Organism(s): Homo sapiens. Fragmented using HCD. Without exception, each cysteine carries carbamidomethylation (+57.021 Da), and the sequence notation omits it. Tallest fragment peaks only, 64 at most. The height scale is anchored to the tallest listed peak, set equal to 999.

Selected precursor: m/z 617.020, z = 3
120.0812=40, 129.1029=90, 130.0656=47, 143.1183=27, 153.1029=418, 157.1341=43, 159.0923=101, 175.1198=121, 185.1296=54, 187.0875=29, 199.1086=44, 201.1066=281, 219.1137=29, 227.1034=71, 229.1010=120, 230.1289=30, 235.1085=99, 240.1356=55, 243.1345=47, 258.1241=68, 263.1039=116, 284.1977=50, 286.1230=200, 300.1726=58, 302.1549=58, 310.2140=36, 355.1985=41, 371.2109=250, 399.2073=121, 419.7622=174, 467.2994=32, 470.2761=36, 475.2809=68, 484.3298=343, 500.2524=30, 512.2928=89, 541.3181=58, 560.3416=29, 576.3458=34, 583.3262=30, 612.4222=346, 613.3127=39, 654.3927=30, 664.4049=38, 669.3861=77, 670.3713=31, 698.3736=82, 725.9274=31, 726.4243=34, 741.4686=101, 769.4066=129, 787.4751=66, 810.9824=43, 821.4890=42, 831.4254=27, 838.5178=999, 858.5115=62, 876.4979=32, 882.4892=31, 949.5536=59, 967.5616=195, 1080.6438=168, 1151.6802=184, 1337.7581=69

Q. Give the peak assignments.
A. int AL-CO at 157.13, imm W at 159.09, y1 at 175.12, int AL at 185.13, int EP-CO at 199.11, a2 at 201.11, int EP at 227.10, b2 at 229.10, int WA-CO at 230.13, int LE at 243.13, int WA at 258.12, int GLL at 284.20, b3 at 286.12, int LW at 300.17, int MGL at 302.15, int PLV at 310.21, int PEK at 355.20, a4 at 371.21, b4 at 399.21, y7 2+ at 419.76, y4-NH3 at 467.30, int GLLW at 470.28, y8-H2O 2+ at 475.28, y4 at 484.33, int WALE at 500.25, b5 at 512.29, y10 2+ at 576.35, y5 at 612.42, int PEKPLV at 664.40, y11 2+ at 669.39, b6 at 698.37, y12 2+ at 725.93, y12 2+ isotope at 726.42, y6 at 741.47, b7 at 769.41, y14 2+ at 810.98, y7-NH3 at 821.49, y7 at 838.52, y15 2+ at 876.50, b8 at 882.49, y8-H2O at 949.55, y8 at 967.56, y9 at 1080.64, y10 at 1151.68, y11 at 1337.76

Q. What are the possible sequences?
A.
  PMGLLWALEPEKPLVR [99%]

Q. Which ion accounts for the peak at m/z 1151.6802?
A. The peak at m/z 1151.6802 comes from y10, that is, the last 10 residues (ALEPEKPLVR), charge 1+.